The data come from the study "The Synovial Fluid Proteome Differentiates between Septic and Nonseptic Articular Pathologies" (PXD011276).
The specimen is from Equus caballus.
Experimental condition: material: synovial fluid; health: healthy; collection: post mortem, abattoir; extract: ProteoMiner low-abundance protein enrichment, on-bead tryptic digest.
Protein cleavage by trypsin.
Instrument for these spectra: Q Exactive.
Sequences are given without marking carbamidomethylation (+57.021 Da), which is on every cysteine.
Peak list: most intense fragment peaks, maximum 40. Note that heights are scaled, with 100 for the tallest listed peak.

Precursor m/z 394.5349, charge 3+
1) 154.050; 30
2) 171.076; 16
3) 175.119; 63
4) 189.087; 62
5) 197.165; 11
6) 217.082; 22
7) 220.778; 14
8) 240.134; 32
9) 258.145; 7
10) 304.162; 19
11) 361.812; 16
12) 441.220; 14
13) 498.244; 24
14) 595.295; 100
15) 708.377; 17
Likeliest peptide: SEEKLPGHER
Probability: 99%
Could also be: none in contention
Modified residues: none
Formula: C49H80N16O18
Theoretical neutral mass: 1180.5836 Da
Precursor mass error: -0.7 ppm
Bond coverage: 7 of 9
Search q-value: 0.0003
Source protein: Ankyrin-1 (ANK1, A0A3Q2H0W2)
Organism: Equus caballus
Neutral mass: 1180.583 Da
Order not fixed by the main ion series: S1-E2, E3-K4
Ions assigned:
175.119,y1
304.162,y2
441.220,y3
498.244,y4
595.295,y5
708.377,y6
217.082,b2
189.087,a2
240.134,int. EK-H2O
258.145,int. EK